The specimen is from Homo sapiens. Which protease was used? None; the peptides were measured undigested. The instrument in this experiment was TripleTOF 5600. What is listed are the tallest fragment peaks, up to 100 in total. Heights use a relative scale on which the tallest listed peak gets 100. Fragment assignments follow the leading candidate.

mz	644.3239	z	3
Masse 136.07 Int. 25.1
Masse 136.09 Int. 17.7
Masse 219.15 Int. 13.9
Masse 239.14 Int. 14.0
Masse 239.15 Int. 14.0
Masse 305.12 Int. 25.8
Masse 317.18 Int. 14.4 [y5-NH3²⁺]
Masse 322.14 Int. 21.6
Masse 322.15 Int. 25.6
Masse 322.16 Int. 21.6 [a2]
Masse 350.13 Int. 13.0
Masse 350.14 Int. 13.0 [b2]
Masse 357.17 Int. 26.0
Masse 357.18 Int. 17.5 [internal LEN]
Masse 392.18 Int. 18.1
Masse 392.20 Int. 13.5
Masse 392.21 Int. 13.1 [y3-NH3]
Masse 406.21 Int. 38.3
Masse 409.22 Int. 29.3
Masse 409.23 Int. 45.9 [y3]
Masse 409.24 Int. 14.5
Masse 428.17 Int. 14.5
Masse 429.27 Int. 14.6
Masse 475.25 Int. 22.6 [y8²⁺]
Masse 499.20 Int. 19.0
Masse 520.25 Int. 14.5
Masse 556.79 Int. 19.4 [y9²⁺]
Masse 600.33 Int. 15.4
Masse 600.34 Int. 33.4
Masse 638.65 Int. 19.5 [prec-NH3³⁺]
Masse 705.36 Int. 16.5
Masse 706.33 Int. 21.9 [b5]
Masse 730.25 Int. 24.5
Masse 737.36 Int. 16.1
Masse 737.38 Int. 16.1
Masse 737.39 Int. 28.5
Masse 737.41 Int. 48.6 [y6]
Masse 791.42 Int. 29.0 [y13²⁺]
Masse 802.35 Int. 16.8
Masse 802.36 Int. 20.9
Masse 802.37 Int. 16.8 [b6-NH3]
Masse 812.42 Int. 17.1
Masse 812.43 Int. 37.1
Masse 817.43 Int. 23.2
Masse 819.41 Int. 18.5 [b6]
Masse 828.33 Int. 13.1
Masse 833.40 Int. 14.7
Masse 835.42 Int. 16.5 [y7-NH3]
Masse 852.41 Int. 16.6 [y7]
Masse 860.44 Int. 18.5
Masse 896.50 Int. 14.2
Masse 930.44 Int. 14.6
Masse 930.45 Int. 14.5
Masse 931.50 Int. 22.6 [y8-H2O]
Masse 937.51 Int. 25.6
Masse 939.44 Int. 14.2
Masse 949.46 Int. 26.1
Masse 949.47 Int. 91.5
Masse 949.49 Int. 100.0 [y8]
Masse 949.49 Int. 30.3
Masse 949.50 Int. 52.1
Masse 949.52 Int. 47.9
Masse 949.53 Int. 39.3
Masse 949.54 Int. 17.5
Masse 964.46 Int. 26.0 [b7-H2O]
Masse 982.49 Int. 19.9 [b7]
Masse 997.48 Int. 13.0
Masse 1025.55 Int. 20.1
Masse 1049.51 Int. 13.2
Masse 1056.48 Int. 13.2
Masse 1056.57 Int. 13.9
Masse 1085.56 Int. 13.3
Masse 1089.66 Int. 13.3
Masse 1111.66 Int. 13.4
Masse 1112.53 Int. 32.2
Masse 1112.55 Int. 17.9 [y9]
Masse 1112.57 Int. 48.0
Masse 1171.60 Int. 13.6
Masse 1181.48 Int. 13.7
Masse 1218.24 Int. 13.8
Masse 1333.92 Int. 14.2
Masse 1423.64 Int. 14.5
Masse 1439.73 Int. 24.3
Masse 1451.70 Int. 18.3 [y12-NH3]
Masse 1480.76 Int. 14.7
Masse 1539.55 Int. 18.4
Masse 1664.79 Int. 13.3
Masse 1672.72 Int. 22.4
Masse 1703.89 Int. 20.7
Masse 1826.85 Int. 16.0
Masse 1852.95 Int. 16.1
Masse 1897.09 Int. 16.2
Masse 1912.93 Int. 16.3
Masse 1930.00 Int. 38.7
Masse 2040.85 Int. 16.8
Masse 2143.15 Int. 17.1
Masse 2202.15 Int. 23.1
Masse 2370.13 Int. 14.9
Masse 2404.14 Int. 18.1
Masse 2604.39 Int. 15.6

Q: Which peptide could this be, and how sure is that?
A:
1) WYLENIYPDSQIPRH, 0.99

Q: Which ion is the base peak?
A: Ion y8 is the peak at m/z 949.49: the last 8 residues (PDSQIPRH), charge 1+.

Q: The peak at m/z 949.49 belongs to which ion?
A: At m/z 949.49 the ion is y8, which denotes the last 8 residues (PDSQIPRH), charge 1+.